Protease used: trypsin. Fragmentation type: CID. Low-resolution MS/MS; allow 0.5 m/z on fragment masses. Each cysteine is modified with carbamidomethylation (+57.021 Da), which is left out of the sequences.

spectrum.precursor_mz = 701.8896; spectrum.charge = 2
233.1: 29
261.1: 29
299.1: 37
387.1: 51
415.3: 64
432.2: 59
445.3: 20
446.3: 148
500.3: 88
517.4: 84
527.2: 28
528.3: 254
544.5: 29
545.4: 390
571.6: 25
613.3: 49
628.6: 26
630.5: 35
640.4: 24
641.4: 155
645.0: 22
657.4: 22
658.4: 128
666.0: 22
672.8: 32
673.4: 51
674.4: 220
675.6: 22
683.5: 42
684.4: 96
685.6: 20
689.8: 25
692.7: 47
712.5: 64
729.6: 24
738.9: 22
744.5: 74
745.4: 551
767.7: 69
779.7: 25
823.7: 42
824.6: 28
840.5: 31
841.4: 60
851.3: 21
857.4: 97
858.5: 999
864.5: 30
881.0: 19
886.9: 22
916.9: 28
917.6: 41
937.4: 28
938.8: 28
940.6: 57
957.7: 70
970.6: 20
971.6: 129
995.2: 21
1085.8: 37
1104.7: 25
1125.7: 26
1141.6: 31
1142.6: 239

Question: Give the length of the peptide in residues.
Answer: It contains 12 residues.

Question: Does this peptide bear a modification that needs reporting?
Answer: Yes (a heavy SILAC label on R12).

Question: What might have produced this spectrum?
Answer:
#1 FLGNIIAEVFNR(+10.01) 0.99

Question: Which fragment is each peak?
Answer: 299.1 y2, 446.3 y3, 674.4 y5, 745.4 y6, 858.5 y7, 971.6 y8, 1085.8 y9, 1142.6 y10, 261.1 b2, 432.2 b4, 658.4 b6, 729.6 b7, 957.7 b9, 1104.7 b10, 657.4 y5-NH3, 1125.7 y10-NH3, 415.3 b4-NH3, 640.4 b6-H2O, 641.4 b6-NH3, 712.5 b7-NH3, 940.6 b9-NH3, 233.1 a2, 517.4 a5, 528.3 b5-NH3 or y4-NH3, 545.4 y4 or b5

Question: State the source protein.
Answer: DNA-directed RNA polymerase subunit beta' (rpoC, P0C1T4), residues 623 to 634; number of other genes with the same peptide: 1.

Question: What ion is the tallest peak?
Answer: The peak at m/z 858.5 comes from y7, that is, the last 7 residues (IAEVFNR), charge 1+.

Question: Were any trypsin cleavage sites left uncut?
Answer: It has none.